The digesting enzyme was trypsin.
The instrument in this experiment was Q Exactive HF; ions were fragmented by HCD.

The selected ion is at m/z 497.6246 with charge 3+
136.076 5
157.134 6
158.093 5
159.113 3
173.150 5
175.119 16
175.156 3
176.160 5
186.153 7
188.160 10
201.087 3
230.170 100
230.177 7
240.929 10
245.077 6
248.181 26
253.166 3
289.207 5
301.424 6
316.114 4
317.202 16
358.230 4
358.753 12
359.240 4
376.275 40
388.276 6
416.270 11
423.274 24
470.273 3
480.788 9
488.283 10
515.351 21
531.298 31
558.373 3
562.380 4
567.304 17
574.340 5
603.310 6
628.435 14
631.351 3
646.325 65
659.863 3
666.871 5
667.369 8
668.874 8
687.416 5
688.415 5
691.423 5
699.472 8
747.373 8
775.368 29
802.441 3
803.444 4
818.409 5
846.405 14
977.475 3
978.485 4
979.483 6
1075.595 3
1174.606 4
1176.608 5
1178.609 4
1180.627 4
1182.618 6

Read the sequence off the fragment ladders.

Precursor at m/z 497.6246 and 3+, hence neutral mass 1489.852 Da.

b ions in order from the N-terminus, measured from a proton (1.007):
b1 317.202: +316.195 = S with the terminal +229.16
b2 416.270: +99.068 = V
b3 531.298: +115.028 = D
b4 646.325: +115.027 = D
b5 775.368: +129.043 = E
b6 846.405: +71.037 = A
Beyond the last b ion, up to the whole peptide (MH+, less water): 626.44 = residues not identified by this step

These singly charged ions give only part of the sequence: (+229.16)-SVDDEA[626.44 Da].

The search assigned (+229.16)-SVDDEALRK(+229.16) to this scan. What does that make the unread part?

LRK(+229.16) accounts for the 626.44 gap (calc. 626.443).
Calculated mass 1489.851 Da; observed 1489.852 Da.

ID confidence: 0.99
Peak labels: [(376.275, "y1"), (358.753, "y4++"), (423.274, "y5++"), (480.788, "y6++"), (1075.595, "y7"), (317.202, "b1"), (416.270, "b2"), (531.298, "b3"), (646.325, "b4"), (775.368, "b5"), (846.405, "b6"), (515.351, "y2-NH3"), (628.435, "y3-NH3"), (699.472, "y4-NH3"), (289.207, "a1"), (388.276, "a2"), (747.373, "a5"), (818.409, "a6"), (201.087, "internal EA"), (245.077, "internal DE"), (316.114, "internal DEA"), (470.273, "internal EALR"), (230.170, "tag ion")]